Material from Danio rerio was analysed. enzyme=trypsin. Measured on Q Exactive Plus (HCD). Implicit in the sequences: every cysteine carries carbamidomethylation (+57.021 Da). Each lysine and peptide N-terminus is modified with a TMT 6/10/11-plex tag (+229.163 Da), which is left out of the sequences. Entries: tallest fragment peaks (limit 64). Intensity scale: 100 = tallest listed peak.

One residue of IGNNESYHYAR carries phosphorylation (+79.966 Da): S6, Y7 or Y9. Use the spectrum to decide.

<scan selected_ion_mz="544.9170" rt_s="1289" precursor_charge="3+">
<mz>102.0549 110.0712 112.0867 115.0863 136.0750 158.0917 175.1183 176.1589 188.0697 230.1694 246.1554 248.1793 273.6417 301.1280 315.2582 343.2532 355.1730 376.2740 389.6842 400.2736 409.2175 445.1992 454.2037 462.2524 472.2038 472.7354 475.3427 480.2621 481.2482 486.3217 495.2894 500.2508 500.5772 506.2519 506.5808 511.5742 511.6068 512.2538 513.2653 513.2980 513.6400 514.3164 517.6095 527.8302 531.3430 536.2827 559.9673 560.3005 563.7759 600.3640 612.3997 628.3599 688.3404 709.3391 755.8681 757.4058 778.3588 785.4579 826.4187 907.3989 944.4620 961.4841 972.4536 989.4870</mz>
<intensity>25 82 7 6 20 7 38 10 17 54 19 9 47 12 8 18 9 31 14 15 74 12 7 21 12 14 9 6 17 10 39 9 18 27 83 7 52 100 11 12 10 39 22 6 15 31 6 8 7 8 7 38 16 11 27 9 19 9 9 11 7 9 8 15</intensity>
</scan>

The modification is located at S6, i.e. IGNNES[+79.9663]YHYAR. Supporting ion data: y5^2 at 355.1730 and y5 at 709.3391. Fit: S6, not Y7. Supporting ion data: y4^2 at 273.6417, y3 at 409.2175 and y5 at 709.3391. Fit: S6, not Y9.

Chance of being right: 99%
Assigned peaks:
E immonium: 102.05
H immonium: 110.07
R-NH3 immonium: 112.09
Y immonium: 136.08
y1-NH3: 158.09
y1: 175.12
intact tag: 230.17
y2: 246.16
y4^2: 273.64
int. YH: 301.13
a1: 315.26
b1: 343.25
y5^2: 355.17
y6-H3PO4^2: 389.68
b2: 400.27
y3: 409.22
y7-H3PO4^2: 454.20
a3: 486.32
precursor-H3PO4^3: 512.25
b3: 514.32
b8-H3PO4^2: 563.78
a4: 600.36
b4: 628.36
y5: 709.34
b5: 757.41
y6-H3PO4: 778.36
b6-H3PO4: 826.42
y7-H3PO4: 907.40
b7-H3PO4: 989.49